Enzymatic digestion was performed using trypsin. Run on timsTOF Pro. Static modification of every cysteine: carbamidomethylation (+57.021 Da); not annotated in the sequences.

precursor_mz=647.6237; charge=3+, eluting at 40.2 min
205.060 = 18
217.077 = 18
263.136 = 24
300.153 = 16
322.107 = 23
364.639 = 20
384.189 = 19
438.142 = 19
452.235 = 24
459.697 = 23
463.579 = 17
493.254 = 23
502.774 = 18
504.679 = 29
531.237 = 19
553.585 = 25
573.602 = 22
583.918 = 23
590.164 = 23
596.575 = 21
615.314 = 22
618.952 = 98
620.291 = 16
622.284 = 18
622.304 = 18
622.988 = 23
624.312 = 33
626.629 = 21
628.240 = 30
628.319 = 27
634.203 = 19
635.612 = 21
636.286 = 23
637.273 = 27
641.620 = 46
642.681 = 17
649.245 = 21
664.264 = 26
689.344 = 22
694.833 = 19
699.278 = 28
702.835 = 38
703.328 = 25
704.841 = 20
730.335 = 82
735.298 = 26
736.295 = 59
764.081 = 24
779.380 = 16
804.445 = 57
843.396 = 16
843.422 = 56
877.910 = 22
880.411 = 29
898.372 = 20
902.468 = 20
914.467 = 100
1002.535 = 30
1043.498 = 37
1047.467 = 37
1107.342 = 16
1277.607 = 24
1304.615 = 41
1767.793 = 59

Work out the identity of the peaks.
[(914.467, "y_8"), (730.335, "y_6"), (843.422, "y_7"), (641.620, "prec-H2O+++"), (1043.498, "y_9"), (735.298, "b_7"), (664.264, "b_6"), (1277.607, "y_11"), (322.107, "b_3"), (615.314, "y_5"), (898.372, "b_8")]

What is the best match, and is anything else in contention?
SSM[Oxidation]DQVAYEALDTETHK
Estimated confidence: firm, 99%
Lower-ranked matches: nothing close

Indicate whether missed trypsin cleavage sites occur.
There are none.

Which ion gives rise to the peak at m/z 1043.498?
The ion observed at m/z 1043.498 is y_9. It represents the last 9 residues (EALDTETHK), charge 1+.

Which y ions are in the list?
y5, y6, y7, y8, y9 and y11.